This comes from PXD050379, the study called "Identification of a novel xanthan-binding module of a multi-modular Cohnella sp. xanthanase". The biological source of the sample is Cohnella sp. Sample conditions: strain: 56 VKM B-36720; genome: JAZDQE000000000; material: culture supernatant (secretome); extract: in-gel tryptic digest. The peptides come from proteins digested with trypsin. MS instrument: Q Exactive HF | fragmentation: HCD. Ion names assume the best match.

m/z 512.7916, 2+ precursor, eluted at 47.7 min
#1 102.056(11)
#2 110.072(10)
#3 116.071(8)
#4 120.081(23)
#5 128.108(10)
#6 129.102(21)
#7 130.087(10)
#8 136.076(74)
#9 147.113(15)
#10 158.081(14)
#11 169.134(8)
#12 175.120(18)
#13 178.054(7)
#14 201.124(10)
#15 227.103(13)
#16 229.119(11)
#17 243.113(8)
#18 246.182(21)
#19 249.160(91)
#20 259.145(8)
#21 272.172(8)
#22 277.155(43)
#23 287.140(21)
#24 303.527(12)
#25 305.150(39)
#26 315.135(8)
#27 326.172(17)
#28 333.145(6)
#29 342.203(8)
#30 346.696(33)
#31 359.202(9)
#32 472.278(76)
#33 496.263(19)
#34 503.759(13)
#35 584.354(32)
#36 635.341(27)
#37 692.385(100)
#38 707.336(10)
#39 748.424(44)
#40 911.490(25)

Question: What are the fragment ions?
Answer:
147.113	y1
246.182	y2
472.278	y4
635.341	y5
748.424	y6
911.490	y7
277.155	b2
129.102	y1-H2O
130.087	y1-NH3
259.145	b2-H2O
249.160	a2
201.124	internal EV-CO
227.103	internal PE
229.119	internal EV
326.172	internal PEV
102.056	immonium E
136.076	immonium Y

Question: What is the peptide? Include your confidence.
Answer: IYLYPEVK (secure)